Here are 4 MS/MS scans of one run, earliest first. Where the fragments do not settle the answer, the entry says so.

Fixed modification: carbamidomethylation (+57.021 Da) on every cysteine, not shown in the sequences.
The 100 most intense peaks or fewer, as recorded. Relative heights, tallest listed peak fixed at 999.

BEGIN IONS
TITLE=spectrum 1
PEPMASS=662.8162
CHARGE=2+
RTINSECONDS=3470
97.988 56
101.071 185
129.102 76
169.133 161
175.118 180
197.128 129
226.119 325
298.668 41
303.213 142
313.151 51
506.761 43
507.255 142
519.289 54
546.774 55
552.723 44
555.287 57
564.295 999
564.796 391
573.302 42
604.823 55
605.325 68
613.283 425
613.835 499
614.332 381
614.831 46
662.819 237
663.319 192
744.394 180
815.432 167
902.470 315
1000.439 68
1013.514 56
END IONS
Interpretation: VPQSAGS(ph)VSEKR (95%)
Annotation: 175.12 = y1; 303.21 = y2; 519.29 = y4; 1000.44 = y9; 613.28 = y11^2; 197.13 = b2; 744.39 = y7-98; 815.43 = y8-98; 902.47 = y9-98; 564.30 = y11-98^2; 169.13 = a2; 613.84 = prec-98^2; 662.82 = prec^2; 226.12 = internal PQ; 313.15 = internal PQS; 101.07 = imm Q; 564.80 = y11-98^2 M+1; 614.33 = prec-98^2 M+1; 614.83 = prec-98^2 M+2; 663.32 = prec^2 M+1

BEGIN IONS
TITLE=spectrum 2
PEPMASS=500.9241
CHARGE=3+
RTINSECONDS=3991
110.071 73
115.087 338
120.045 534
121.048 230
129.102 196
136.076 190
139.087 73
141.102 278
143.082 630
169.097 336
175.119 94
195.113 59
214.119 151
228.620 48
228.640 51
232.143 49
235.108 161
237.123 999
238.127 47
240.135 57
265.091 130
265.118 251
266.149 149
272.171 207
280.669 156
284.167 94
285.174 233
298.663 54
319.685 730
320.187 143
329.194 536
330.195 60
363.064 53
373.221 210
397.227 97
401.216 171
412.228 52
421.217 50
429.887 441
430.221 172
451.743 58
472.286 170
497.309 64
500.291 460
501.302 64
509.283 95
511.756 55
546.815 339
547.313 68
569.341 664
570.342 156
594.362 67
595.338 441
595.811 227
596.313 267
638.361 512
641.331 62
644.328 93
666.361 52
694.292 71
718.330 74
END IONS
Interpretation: AAAPPASLKSPT(ph)PGR (65%) or AAAPPASLKS(ph)PTPGR (30%)
Too few site-determining ions to place the modification firmly.
Annotation (first sequence): 175.12 = y1; 232.14 = y2; 329.19 = y3; 694.29 = y6; 511.76 = y9^2; 644.33 = y12^2; 429.89 = y12^3; 143.08 = b2; 214.12 = b3; 412.23 = y4-98; 509.28 = y5-98; 596.31 = y6-98; 298.66 = y6-98^2; 546.82 = y11-98^2; 595.34 = y12-98^2; 115.09 = a2; 240.14 = internal AAP; 266.15 = internal APP; 497.31 = internal PASLK; 594.36 = internal PPASLK; 330.20 = y3 M+1; 430.22 = y12^3 M+1; 547.31 = y11-98^2 M+1

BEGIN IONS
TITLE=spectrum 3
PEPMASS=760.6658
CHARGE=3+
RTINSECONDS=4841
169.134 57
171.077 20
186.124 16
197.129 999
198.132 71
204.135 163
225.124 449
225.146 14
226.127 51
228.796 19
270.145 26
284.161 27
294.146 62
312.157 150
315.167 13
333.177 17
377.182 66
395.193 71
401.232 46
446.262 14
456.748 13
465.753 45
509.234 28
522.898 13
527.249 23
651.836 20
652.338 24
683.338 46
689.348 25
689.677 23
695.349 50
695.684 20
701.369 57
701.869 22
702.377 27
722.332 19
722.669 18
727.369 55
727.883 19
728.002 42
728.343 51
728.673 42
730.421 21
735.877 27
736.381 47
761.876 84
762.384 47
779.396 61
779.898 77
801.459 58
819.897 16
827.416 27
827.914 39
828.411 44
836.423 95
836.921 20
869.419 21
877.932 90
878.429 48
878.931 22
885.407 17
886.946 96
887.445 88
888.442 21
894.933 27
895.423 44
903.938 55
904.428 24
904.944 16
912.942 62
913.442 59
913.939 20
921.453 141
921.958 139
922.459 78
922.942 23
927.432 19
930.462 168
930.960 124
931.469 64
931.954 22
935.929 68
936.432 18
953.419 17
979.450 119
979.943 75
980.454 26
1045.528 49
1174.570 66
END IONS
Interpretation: (ac)-S(ph)LSTNSS(ph)VKEDEAQRIEGK (80%) or (ac)-S(ph)LSTNS(ph)SVKEDEAQRIEGK (15%) or (ac)-SLS(ph)TNSS(ph)VKEDEAQRIEGK (5%)
Too few site-determining ions to place the modification firmly.
Annotation (first sequence): 204.14 = y2; 333.18 = y3; 446.26 = y4; 730.42 = y6; 801.46 = y7; 401.23 = y7^2; 465.75 = y8^2; 1045.53 = y9; 1174.57 = y10; 651.84 = y11^2; 701.37 = y12^2; 885.41 = y15^2; 935.93 = y16^2; 979.45 = y17^2; 186.12 = y2-18; 315.17 = y3-18; 456.75 = y8-18^2; 735.88 = y13-98^2; 779.40 = y14-98^2; 836.42 = y15-98^2; 886.95 = y16-98^2; 930.46 = y17-98^2; 225.12 = b2-98; 312.16 = b3-98; 527.25 = b5-98; 728.00 = prec-98^3; 226.13 = b2-98 M+1; 652.34 = y11^2 M+1; 701.87 = y12^2 M+1; 702.38 = y12^2 M+2; 736.38 = y13-98^2 M+1; 779.90 = y14-98^2 M+1; 836.92 = y15-98^2 M+1; 887.45 = y16-98^2 M+1; 930.96 = y17-98^2 M+1; 931.47 = y17-98^2 M+2; 936.43 = y16^2 M+1

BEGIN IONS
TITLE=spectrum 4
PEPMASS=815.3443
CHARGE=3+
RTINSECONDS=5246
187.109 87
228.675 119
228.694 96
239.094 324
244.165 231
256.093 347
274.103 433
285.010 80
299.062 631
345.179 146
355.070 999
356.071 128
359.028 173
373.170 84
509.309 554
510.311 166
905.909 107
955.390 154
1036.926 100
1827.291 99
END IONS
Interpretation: ASDVYGDEEDS(ph)PKDFAEPPAPK (60%)
Annotation: 244.17 = y2; 509.31 = y5; 274.10 = b3; 373.17 = b4; 905.91 = y17-98^2; 256.09 = b3-18; 345.18 = a4; 510.31 = y5 M+1

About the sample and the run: The sample was prepared from Caenorhabditis elegans. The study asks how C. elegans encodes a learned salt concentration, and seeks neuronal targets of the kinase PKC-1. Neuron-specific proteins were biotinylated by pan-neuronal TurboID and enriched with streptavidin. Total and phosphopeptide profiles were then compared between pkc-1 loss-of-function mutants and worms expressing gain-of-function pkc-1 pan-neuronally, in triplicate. Sample details: material: whole animals, neuronal proteins labelled by TurboID; genotype: pkc-1(nj3) loss of function; pan-neuronal TurboID; time: young adult; extract: streptavidin-enriched proteins, phosphopeptides. The proteins had been digested by trypsin. How were the spectra acquired? On Q Exactive HF, using HCD.